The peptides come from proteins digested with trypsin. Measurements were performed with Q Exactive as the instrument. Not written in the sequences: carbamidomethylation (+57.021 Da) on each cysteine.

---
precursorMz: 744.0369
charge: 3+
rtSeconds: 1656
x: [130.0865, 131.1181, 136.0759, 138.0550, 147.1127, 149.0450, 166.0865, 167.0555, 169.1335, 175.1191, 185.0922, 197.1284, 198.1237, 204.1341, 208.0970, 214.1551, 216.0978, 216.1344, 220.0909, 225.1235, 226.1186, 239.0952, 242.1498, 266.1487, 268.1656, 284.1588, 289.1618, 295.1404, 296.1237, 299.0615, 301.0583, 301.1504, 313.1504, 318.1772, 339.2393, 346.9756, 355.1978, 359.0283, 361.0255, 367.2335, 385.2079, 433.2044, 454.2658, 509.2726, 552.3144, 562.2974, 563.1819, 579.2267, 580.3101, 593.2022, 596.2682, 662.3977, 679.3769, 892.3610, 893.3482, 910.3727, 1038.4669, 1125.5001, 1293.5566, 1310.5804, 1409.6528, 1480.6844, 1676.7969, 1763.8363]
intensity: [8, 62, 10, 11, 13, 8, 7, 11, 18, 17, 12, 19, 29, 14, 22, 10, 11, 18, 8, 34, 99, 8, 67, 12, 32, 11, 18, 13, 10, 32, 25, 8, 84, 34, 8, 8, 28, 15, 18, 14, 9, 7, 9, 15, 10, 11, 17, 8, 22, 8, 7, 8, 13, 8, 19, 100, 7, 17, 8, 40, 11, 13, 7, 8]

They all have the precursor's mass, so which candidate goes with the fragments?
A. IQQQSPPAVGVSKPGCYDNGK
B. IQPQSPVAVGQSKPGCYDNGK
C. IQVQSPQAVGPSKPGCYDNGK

Which one? B, IQPQSPVAVGQSKPGCYDNGK. Matched ions (b and y): 9 for A, 14 for B and 9 for C.

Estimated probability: 99%
Assigned peaks: 147.11 y1; 204.13 y2; 318.18 y3; 433.20 y4; 596.27 y5; 910.37 y8; 1038.47 y9; 1125.50 y10; 1310.58 y12; 1409.65 y13; 1480.68 y14; 1676.80 y16; 1763.84 y17; 242.15 b2; 130.09 y1-NH3; 301.15 y3-NH3; 892.36 y8-H2O; 893.35 y8-NH3; 1293.56 y12-NH3; 225.12 b2-NH3; 214.16 a2; 266.15 int SPV-H2O; 268.17 int PVA; 284.16 int SPV; 295.14 int PQS-H2O; 313.15 int PQS; 355.20 int SPVA; 367.23 int PVAV; 509.27 int PQSPV; 552.31 int PVAVGQ; 580.31 int PQSPVA; 593.20 int PGCYD; 136.08 immonium Y